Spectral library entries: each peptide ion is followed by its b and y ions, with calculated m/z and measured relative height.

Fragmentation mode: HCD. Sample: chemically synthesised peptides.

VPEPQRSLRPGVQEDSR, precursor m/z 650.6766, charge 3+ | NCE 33
844.939  1000 [b15^2+]
262.151  720 [y2]
887.422  90 [y8]
532.304  60 [b9^2+]
787.426  50 [b14^2+]
175.119  40 [y1]
197.128  20 [b2]
326.171  20 [b3]
377.178  20 [y3]
444.215  20 [y8^2+]
622.323  20 [y11^2+]
722.905  10 [b13^2+]
812.929  10 [y14^2+]

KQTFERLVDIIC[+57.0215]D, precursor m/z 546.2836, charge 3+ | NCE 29
615.846  1000 [b10^2+]
294.075  570 [y2]
559.304  530 [b9^2+]
672.388  500 [b11^2+]
134.045  210 [y1]
1230.684  70 [b10]
752.403  60 [b12^2+]
501.790  40 [b8^2+]
1117.600  40 [b9]
407.159  10 [y3]
1002.573  10 [b8]

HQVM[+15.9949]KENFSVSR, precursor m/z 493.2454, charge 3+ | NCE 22
670.835  1000 [y11^2+]
606.806  950 [y10^2+]
448.251  710 [y4]
709.363  460 [y6]
595.320  400 [y5]
385.187  380 [b6^2+]
266.125  370 [b2]
512.229  250 [b4]
515.742  190 [b8^2+]
557.271  190 [y9^2+]
361.219  160 [y3]
442.208  160 [b7^2+]
483.754  150 [y8^2+]
838.405  140 [y7]
365.193  120 [b3]
640.324  120 [b5]
262.151  100 [y2]
320.665  50 [b5^2+]
175.119  40 [y1]
966.500  40 [y8]

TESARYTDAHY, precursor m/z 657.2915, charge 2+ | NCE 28
995.443  1000 [b9]
566.755  810 [b10^2+]
924.406  780 [b8]
390.177  360 [y3]
319.140  310 [y2]
996.453  280 [y8]
231.098  220 [b2]
925.416  190 [y7]
182.081  150 [y1]
542.246  140 [y9^2+]
1083.485  90 [y9]
505.204  40 [y4]
809.379  40 [b7]
462.707  30 [b8^2+]
769.315  30 [y6]
708.331  20 [b6]
1132.502  20 [b10]

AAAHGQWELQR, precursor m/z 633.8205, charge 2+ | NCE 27
916.464  1000 [y7]
527.265  940 [y8^2+]
562.783  530 [y9^2+]
351.178  290 [b4]
731.383  220 [y5]
598.302  160 [y10^2+]
859.442  150 [y6]
1053.522  150 [y8]
408.199  110 [b5]
536.258  110 [b6]
851.379  110 [b8]
175.119  100 [y1]
416.262  100 [y3]
143.081  70 [b2]
1124.560  60 [y9]
303.178  50 [y2]
722.337  50 [b7]
964.464  50 [b9]
1092.522  40 [b10]
214.119  30 [b3]

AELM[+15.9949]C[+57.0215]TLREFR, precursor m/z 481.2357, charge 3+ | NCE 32
621.310  1000 [y9^2+]
564.768  711 [y8^2+]
491.250  667 [y7^2+]
322.187  489 [y2]
201.087  467 [b2]
685.831  222 [y10^2+]
175.119  133 [y1]
411.235  111 [y6^2+]
314.171  44 [b3]
360.711  44 [y5^2+]
451.230  44 [y3]
304.169  22 [y4^2+]

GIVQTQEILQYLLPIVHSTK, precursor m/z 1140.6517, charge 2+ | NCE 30
781.457  1000 [y7]
472.251  350 [y4]
1411.831  320 [y12]
894.541  300 [y8]
1170.688  280 [y10]
571.320  230 [y5]
1298.747  180 [y11]
1007.625  160 [y9]
869.473  140 [b8]
335.193  110 [y3]
756.389  100 [b7]
270.181  90 [b3]
982.557  90 [b9]
1524.915  90 [y13]
171.113  70 [b2]
499.287  60 [b5]
1653.957  40 [y14]
627.346  30 [b6]
1110.615  30 [b10]
1273.679  30 [b11]
147.113  20 [y1]

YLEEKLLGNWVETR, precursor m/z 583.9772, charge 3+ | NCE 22
737.388  1000 [y12^2+]
737.882  820 [b12^2+]
277.155  260 [b2]
504.278  220 [y4]
793.930  200 [y13^2+]
405.209  170 [y3]
672.867  130 [y11^2+]
673.361  120 [b11^2+]
690.357  90 [y5]
861.421  80 [y7]
276.167  60 [y2]
623.827  60 [b10^2+]
345.682  50 [y5^2+]
406.197  50 [b3]
608.346  50 [y10^2+]
1060.567  50 [b9]
776.419  30 [b6]
889.503  30 [b7]
252.642  20 [y4^2+]
402.704  20 [y6^2+]
530.787  20 [b9^2+]
804.400  20 [y6]
946.524  20 [b8]
974.505  20 [y8]
1087.589  20 [y9]
1246.647  20 [b10]
445.255  10 [b7^2+]
535.240  10 [b4]

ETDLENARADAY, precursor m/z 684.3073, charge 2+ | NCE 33
909.406  1000 [y8]
780.363  920 [y7]
182.081  490 [y1]
1137.517  460 [y10]
666.321  380 [y6]
1022.490  320 [y9]
346.124  190 [b3]
595.283  180 [y5]
1115.496  160 [b10]
253.118  140 [y2]
231.098  90 [b2]
558.252  60 [b10^2+]
929.432  60 [b8]
1186.533  40 [b11]

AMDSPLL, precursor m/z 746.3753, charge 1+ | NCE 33
342.239  1000 [y3]
245.186  180 [y2]
405.144  180 [b4]
502.197  160 [b5]
203.085  130 [b2]
318.112  110 [b3]
615.281  100 [b6]
429.271  80 [y4]

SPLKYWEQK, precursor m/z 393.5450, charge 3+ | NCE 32
753.357  1000 [y5]
590.293  400 [y4]
147.113  350 [y1]
881.452  350 [y6]
275.171  310 [y2]
441.229  290 [y6^2+]
497.771  250 [y7^2+]
404.214  220 [y3]
185.092  160 [b2]
546.298  110 [y8^2+]
994.536  100 [y7]
426.271  40 [b4]